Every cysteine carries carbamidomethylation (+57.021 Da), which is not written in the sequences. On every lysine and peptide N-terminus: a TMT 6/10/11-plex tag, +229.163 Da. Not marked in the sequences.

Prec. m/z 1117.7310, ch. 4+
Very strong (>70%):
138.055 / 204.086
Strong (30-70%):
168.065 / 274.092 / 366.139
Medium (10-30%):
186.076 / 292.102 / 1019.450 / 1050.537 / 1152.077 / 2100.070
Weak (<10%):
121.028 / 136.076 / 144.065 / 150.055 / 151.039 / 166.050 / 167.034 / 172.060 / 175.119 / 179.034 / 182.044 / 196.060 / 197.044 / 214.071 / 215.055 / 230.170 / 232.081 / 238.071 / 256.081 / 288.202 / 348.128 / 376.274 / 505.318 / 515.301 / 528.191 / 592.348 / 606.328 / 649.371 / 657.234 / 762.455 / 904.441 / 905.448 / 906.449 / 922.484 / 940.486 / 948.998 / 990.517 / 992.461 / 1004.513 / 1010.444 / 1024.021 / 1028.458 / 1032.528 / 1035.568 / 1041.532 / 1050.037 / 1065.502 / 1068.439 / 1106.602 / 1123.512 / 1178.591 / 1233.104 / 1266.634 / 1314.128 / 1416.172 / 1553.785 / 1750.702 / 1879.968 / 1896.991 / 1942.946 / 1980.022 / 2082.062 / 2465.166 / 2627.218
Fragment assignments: 138.055 -> HexNAc fragment oxonium; 204.086 -> HexNAc oxonium; 274.092 -> NeuAc-H2O oxonium; 168.065 -> HexNAc-2H2O oxonium; 366.139 -> HexHexNAc oxonium; 1050.537 -> Y1^2; 186.076 -> HexNAc-H2O oxonium; 292.102 -> NeuAc oxonium; 2100.070 -> Y1; 1152.077 -> Y2^2; 1233.104 -> Y3^2; 376.274 -> y1; 649.371 -> y4; 230.170 -> tag ion; 144.065 -> HexNAc fragment oxonium; 1314.128 -> Y4^2; 922.484 -> y6; 948.998 -> Y0^2; 1896.991 -> Y0; 762.455 -> y5; 505.318 -> y2; 1035.568 -> y7; 657.234 -> HexHexNAcNeuAc oxonium; 1266.634 -> y9; 592.348 -> y3; 528.191 -> Hex2HexNAc oxonium; 1553.785 -> y12; 1106.602 -> y8
Leading candidate: N[Glycan:HexNAc5Hex6NeuAc2]SSLCALCIGSEK as its M+1 isotope (90%)
Matched intensity: 80%
Protein match: Serotransferrin (TF, Q29443)
Location: 514-526
Protein's organism: Bos taurus

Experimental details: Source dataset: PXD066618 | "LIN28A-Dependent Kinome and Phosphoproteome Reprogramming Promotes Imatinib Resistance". The sample analysed here came from Homo sapiens. Sample details: material: cells; medium: IMDM with GlutaMAX and 10% fetal bovine serum; extract: pSer/pThr phosphopeptides (Ti4+-IMAC). Digestion protease: trypsin. The mass spectrometer used was Q Exactive Plus, with HCD as the fragmentation method.